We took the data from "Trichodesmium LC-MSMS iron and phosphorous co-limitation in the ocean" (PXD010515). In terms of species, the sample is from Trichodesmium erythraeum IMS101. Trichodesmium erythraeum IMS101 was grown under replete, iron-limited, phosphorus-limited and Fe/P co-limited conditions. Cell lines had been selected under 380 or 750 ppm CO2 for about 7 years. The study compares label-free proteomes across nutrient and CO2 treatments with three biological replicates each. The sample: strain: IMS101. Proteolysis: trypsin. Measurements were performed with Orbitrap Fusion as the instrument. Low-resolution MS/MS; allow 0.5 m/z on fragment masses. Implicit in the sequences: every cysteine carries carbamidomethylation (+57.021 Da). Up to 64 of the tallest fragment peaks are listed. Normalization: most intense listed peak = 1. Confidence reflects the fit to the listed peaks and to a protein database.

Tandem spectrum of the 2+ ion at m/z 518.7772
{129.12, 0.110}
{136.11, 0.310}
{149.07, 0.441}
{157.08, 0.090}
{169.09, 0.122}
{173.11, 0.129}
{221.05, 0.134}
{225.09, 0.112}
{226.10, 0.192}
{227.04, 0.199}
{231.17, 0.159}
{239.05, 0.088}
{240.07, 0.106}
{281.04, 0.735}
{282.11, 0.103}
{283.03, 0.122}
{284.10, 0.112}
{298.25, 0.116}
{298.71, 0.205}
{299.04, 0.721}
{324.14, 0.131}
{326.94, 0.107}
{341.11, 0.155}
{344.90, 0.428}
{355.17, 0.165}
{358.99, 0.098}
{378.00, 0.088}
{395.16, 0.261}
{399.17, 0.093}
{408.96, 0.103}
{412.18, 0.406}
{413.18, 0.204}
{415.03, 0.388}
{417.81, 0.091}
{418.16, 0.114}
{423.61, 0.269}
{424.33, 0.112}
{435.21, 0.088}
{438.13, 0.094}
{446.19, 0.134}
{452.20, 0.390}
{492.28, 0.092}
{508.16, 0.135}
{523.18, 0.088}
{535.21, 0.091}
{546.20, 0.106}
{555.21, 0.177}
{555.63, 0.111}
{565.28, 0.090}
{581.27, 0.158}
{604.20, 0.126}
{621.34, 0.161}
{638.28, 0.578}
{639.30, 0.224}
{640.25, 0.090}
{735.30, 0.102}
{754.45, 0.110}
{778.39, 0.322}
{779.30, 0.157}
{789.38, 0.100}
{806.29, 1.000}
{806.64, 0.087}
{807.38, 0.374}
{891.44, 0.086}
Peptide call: WPQPEPAIV (confidence 0.98)
PTMs: none | Calculated monoisotopic mass: 1035.5389 Da | Mass error: +0.9 ppm | Backbone bonds with an ion: 4 of 8 | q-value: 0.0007 | Precursor neutral mass: 1035.540 Da | Order not fixed by the main ion series: W1-Q3, P4-E5, I8-V9
Fragment annotation:
mz,ion
231.17,y2
395.16,b3-17
399.17,y4
412.18,b3
492.28,b4-17
621.34,b5-17
638.28,b5
639.30,b5+i
735.30,b6
789.38,b7-17
806.29,b7